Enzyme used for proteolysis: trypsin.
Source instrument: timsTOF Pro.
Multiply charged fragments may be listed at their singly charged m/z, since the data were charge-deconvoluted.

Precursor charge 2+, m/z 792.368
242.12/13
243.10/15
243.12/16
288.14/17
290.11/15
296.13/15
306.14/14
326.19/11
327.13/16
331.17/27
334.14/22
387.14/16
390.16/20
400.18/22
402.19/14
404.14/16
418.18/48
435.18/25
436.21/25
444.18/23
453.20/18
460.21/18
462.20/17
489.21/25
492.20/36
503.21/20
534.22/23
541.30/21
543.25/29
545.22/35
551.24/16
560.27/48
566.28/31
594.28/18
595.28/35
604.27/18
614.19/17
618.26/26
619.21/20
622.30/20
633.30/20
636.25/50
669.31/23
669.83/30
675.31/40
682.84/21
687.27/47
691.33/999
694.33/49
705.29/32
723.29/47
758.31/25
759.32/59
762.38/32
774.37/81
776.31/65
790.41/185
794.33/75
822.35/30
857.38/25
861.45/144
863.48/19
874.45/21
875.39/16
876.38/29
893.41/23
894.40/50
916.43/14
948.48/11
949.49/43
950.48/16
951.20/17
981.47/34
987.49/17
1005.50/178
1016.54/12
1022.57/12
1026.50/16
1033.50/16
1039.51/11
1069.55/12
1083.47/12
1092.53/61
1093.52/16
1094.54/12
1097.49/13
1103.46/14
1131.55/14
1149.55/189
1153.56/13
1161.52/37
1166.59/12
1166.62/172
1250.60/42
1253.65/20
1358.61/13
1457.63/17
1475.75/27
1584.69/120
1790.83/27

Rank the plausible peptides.
ADFTGSGSAVPGTSSSR
Match confidence: 0.99

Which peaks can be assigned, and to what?
306.14 a3+; 331.17 y3-H2O+; 334.14 b3+; 435.18 b4+; 436.21 y4+; 492.20 b5+; 566.28 y13-H2O++; 594.28 y6+; 618.26 b7-H2O+; 636.25 b7+; 691.33 y7+; 705.29 b8-H2O+; 723.29 b8+; 776.31 b9-H2O+; 790.41 y8+; 794.33 b9+; 861.45 y9+; 875.39 b10-H2O+; 893.41 b10+; 948.48 y10+; 987.49 y11-H2O+; 1005.50 y11+; 1092.53 y12+; 1131.55 y13-H2O+; 1149.55 y13+; 1250.60 y14+

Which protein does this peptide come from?
Protein DDI1 homolog 1 (Ddi1, Q9DAF3), residues 94 to 110.